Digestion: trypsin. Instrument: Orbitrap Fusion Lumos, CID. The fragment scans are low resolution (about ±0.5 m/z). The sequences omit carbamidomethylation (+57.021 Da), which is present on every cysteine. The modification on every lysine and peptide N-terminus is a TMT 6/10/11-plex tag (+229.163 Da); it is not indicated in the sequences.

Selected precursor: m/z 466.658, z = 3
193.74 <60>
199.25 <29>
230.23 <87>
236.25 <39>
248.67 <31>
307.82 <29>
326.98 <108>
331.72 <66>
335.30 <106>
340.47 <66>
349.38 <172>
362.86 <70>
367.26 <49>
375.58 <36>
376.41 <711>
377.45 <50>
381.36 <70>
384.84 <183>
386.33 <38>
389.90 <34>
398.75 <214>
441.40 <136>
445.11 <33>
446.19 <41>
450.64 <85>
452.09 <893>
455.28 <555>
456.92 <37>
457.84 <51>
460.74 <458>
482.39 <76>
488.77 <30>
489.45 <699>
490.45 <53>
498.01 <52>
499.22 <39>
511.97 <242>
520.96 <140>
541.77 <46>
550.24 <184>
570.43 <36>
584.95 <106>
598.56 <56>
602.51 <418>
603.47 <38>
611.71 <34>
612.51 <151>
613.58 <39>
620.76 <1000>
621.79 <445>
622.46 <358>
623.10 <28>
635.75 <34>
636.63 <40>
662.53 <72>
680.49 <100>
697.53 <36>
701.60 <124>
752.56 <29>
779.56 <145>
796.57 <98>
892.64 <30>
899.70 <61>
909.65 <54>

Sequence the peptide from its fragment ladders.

The neutral mass calculated from the precursor m/z 466.658 and charge 3+ is 1396.952 Da.

y series, reading in from the C-terminus, initial value water plus a proton (19.018):
y1 376.41: +357.39 = K(+229.16)
y2 489.45: +113.04 = L/I
y3 602.51: +113.06 = L/I
y4 701.60: +99.09 = V
y6 899.70: +198.10 = possibly P + T, or V + V
How far from the last y ion to MH+? 498.26 = possibly L/I + R, after taking off the terminal +229.16

b ladder from the N-terminus, baseline proton = 1.007:
b1 386.33: +385.32 = R with the terminal +229.16
b 697.53: +311.20 = residues not identified by this step
b 796.57: +99.04 = V
b 909.65: +113.08 = L/I
From the last b ion to the whole peptide (MH+ - H2O): 470.30 = possibly K(+229.16) + L/I

Across the two ladders, b 386.33 to the complement of y 899.70: 112.94 = L/I

Combined: RL[198.10]VLLK. These steps give only the mass of each gap. Each L may be isoleucine.

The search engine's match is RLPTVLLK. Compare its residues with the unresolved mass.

198.10 = PT (calculated 198.100)
The peptide's calculated mass is 1396.954 Da.

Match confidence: secure, 98%
Identified fragments:
* 376.41 = y1
* 489.45 = y2
* 455.28 = b6²⁺
* 460.74 = precursor-H2O³⁺
* 602.51 = y3
* 511.97 = b7²⁺
* 398.75 = b5²⁺
* 349.38 = b4²⁺
* 779.56 = b5-NH3
* 441.40 = y6-H2O²⁺
* 701.60 = y4
* 680.49 = b4-NH3
* 796.57 = b5
* 450.64 = y6²⁺
* 482.39 = b2-NH3
* 899.70 = y6
* 193.74 = b1²⁺
* 909.65 = b6
* 490.45 = y2 M+1
* 377.45 = y1 M+1
* 603.47 = y3 M+1
* 386.33 = b1
* 697.53 = b4
* 892.64 = b6-NH3